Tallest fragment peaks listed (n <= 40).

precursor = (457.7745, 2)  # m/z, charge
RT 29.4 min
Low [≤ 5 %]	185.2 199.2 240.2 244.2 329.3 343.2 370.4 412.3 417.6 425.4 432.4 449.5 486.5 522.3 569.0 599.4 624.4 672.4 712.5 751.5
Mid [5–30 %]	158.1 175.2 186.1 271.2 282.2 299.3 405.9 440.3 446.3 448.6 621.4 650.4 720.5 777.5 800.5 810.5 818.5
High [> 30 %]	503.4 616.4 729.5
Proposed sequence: NALLGGTIR
Certainty: secure
Molecular formula: C39H71N13O12
Calculated mass: 913.5345 Da
Mass error: -0.1 ppm
Backbone bonds with an ion: 6 of 8
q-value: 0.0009
Fragment matches: 158.1 (a2 or y1-NH3), 175.2 (y1), 186.1 (b2), 282.2 (b3-NH3), 299.3 (b3), 412.3 (b4), 446.3 (y4), 503.4 (y5), 616.4 (y6), 729.5 (y7), 800.5 (y8)

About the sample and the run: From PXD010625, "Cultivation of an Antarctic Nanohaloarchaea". Experimental condition: run type: fraction series; organism: Candidatus Nanohaloarchaeum antarcticus with Halorubrum lacusprofundi (enrichment co-culture); material: cells (whole cell protein extract); extract: SDS-PAGE gel slice, in-gel trypsin digest; fraction: gel slice below 52 kDa. Protease: trypsin. Spectrometer: Orbitrap Fusion Lumos. Fragment tolerance: 0.5 m/z.